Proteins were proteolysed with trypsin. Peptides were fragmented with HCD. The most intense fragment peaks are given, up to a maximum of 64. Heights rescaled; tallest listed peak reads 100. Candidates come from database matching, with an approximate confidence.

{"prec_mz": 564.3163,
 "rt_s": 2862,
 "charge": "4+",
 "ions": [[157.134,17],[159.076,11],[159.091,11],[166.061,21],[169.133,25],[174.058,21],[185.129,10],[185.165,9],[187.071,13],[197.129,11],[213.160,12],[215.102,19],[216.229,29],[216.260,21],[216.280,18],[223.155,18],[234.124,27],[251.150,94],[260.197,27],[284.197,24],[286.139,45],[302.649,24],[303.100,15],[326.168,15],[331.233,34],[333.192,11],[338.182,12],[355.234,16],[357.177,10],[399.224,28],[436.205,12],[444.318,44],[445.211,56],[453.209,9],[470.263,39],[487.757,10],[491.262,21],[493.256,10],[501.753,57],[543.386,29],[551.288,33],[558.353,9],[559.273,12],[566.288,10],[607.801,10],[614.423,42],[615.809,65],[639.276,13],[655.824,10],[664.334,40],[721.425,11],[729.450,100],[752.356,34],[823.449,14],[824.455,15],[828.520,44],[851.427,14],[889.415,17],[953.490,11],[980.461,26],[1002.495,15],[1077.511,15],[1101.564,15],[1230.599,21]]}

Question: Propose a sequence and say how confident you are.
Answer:
1) LHSDLADHLVEPVVDAVLAIK (confidence 99%)

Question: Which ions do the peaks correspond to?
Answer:
mz,ion
157.13,LA-CO internal
159.08,AD-CO internal
169.13,PV-CO internal
185.13,LA internal
185.17,LV-CO internal
187.07,AD internal
197.13,PV internal
213.16,LV internal
215.10,VD internal
223.16,a(2)
251.15,b(2)
260.20,y(2)
284.20,AVL internal
286.14,VDA internal
326.17,VEP internal
331.23,y(3)
338.18,b(3)
355.23,AVLA internal
399.22,DAVL internal
436.21,b(8)-H2O++
444.32,y(4)
445.21,b(8)++
453.21,b(4)
501.75,b(9)++
543.39,y(5)
551.29,b(10)++
566.29,b(5)
614.42,y(6)
615.81,b(11)++
664.33,b(12)++
729.45,y(7)
752.36,b(7)
828.52,y(8)
889.42,b(8)
1002.50,b(9)
1101.56,b(10)
1230.60,b(11)